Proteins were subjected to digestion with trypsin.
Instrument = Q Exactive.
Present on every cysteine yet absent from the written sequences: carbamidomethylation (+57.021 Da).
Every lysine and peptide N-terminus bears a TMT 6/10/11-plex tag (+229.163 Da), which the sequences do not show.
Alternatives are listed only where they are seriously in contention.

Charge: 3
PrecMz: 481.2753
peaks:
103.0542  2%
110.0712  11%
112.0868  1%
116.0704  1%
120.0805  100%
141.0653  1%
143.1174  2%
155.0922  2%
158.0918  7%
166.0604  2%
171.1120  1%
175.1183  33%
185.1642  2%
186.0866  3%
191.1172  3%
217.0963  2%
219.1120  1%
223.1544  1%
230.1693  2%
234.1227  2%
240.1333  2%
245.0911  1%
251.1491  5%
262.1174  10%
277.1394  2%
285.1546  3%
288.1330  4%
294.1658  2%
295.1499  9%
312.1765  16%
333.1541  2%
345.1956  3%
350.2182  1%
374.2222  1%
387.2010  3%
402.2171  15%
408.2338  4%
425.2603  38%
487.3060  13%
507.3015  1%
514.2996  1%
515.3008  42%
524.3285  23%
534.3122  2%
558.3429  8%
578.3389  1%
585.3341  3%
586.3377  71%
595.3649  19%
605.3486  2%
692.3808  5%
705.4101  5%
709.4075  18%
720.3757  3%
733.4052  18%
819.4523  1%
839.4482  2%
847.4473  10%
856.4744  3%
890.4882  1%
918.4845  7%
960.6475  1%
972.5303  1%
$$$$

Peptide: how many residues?
Residues: 11.

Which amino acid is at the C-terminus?
The residue is arginine (R).

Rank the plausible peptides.
DGLAFNAVIHR
Probability: 0.99

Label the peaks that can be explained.
y1 175.1183, y2 312.1765, y3 425.2603, y4 524.3285, y5 595.3649, y6 709.4075, y7 856.4744, b1 345.1956, b2 402.2171, b3 515.3008, b4 586.3377, b5 733.4052, b6 847.4473, b7 918.4845, y1-NH3 158.0918, y2-H2O 294.1658, y2-NH3 295.1499, y3-NH3 408.2338, y4-NH3 507.3015, y5-NH3 578.3389, y6-NH3 692.3808, y7-NH3 839.4482, a2 374.2222, a3 487.3060, a4 558.3429, a5 705.4101, a6 819.4523, a7 890.4882, int. GL-CO 143.1174, int. GL 171.1120, int. NA 186.0866, int. AF-CO 191.1172, int. AF 219.1120, int. IH-CO 223.1544, int. FN-CO 234.1227, int. IH 251.1491, int. FN 262.1174, int. NAV 285.1546, int. AFN 333.1541, int. VIH 350.2182, imm H 110.0712, imm R-NH3 112.0868, imm F 120.0805, cleaved tag 230.1693

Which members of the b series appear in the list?
b1, b2, b3, b4, b5, b6 and b7.

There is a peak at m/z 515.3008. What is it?
m/z 515.3008 is identified as b3, representing the first 3 residues (DGL), charge 1+.

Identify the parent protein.
Calponin-homology (CH) domain-containing protein (NEMVEDRAFT_v1g105300, A7S5D1), residues 155 to 165.